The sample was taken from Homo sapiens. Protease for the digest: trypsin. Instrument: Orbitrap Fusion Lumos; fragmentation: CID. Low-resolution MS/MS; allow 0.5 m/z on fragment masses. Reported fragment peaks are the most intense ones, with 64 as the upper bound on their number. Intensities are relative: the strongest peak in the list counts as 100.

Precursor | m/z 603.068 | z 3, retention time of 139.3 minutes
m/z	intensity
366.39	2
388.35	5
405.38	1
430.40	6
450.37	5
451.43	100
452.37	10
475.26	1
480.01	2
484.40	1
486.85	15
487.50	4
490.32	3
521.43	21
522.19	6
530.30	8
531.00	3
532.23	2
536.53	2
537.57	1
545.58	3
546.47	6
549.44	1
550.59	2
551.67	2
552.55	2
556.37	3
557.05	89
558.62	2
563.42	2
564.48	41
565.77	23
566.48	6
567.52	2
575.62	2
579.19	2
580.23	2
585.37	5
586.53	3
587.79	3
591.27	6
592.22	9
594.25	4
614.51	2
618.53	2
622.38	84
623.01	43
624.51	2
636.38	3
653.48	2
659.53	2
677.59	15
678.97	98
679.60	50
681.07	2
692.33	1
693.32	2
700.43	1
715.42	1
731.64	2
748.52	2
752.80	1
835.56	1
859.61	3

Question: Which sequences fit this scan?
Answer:
1. (+304.21)-ITVLQLSALLK(+304.21), confident

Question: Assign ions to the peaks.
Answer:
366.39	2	none
388.35	5	none
405.38	1	none
430.40	6	none
450.37	5	none
451.43	100	y1
452.37	10	y1 13C
475.26	1	none
480.01	2	none
484.40	1	none
486.85	15	b6^2+
487.50	4	none
490.32	3	none
521.43	21	b7-H2O^2+
522.19	6	none
530.30	8	none
531.00	3	none
532.23	2	none
536.53	2	none
537.57	1	none
545.58	3	none
546.47	6	none
549.44	1	none
550.59	2	none
551.67	2	none
552.55	2	none
556.37	3	none
557.05	89	b8-H2O^2+
558.62	2	none
563.42	2	none
564.48	41	y2
565.77	23	b8^2+
566.48	6	none
567.52	2	none
575.62	2	none
579.19	2	none
580.23	2	none
585.37	5	none
586.53	3	none
587.79	3	none
591.27	6	none
592.22	9	none
594.25	4	none
614.51	2	none
618.53	2	none
622.38	84	b9^2+
623.01	43	none
624.51	2	none
636.38	3	none
653.48	2	none
659.53	2	none
677.59	15	y3
678.97	98	b10^2+
679.60	50	none
681.07	2	none
692.33	1	none
693.32	2	none
700.43	1	none
715.42	1	none
731.64	2	none
748.52	2	y4
752.80	1	none
835.56	1	none
859.61	3	b5

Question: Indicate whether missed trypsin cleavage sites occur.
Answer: Zero.

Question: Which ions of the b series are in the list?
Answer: b5, b6, b8, b9 and b10.